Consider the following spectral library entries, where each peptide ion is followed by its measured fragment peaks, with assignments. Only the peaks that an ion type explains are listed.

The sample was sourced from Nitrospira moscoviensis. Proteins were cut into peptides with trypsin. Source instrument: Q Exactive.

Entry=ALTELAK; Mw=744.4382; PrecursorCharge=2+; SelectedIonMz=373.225
(74.060 | 46) (imm. T)
(84.044 | 47) (imm. E-H2O)
(84.081 | 123) (imm. K-NH3)
(86.097 | 1000) (imm. L/I)
(102.055 | 25) (imm. E)
(129.102 | 125) (y1-H2O)
(130.086 | 57) (y1-NH3)
(147.112 | 103) (y1)
(157.133 | 457) (a2)
(185.127 | 122) (b2)
(187.144 | 20) (internal LT-CO)
(197.128 | 20) (internal LT-H2O)
(203.102 | 35) (internal TE-CO)
(215.137 | 15) (internal LT)
(218.149 | 120) (y2)
(231.096 | 101) (internal TE)
(331.231 | 61) (y3)
(344.179 | 66) (internal LTE)
(442.263 | 15) (y4-H2O)
(460.277 | 21) (y4)
(561.323 | 99) (y5)
Match probability: 0.98

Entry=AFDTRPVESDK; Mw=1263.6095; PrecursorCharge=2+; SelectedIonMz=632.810
(101.107 | 53) (imm. K)
(120.080 | 867) (imm. F)
(129.102 | 810) (y1-H2O)
(130.086 | 733) (y1-NH3)
(147.112 | 1000) (y1)
(191.117 | 1000) (a2)
(219.112 | 246) (b2)
(244.129 | 103) (y2-H2O)
(258.155 | 60) (internal TR)
(262.138 | 310) (y2)
(263.102 | 90) (internal FD)
(331.159 | 64) (y3-H2O)
(334.137 | 90) (b3)
(349.170 | 423) (y3)
(457.236 | 83) (y8-H2O(2+))
(460.200 | 79) (y4-H2O)
(466.243 | 732) (y8(2+))
(478.209 | 70) (y4)
(502.243 | 90) (b9(2+))
(523.756 | 74) (y9(2+))
(528.227 | 55) (internal PVESD)
(591.284 | 151) (b5)
(597.289 | 130) (y10(2+))
(623.806 | 56) (prec-H2O(2+))
(656.317 | 62) (y6-H2O)
(674.332 | 222) (y6)
(787.397 | 90) (b7)
(916.445 | 254) (b8)
(931.474 | 177) (y8)
(1003.466 | 74) (b9)
(1028.489 | 85) (y9-H2O)
(1029.474 | 72) (y9-NH3)
(1046.507 | 321) (y9)
(1118.504 | 332) (b10)
Match probability: 0.99

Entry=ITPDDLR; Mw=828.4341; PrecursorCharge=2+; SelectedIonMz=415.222
(70.065 | 319) (imm. P)
(74.061 | 39) (imm. T)
(86.097 | 1000) (imm. L/I)
(112.087 | 14) (imm. R-NH3)
(158.092 | 21) (y1-NH3)
(175.118 | 158) (y1)
(185.091 | 14) (internal PD-CO)
(187.143 | 246) (a2)
(213.086 | 20) (internal PD)
(215.138 | 119) (b2)
(271.175 | 13) (y2-NH3)
(288.201 | 294) (y2)
(308.157 | 164) (y5(2+))
(328.112 | 37) (internal PDD)
(403.228 | 61) (y3)
(518.254 | 73) (y4)
(598.278 | 10) (y5-NH3)
(615.306 | 146) (y5)
Match probability: 0.99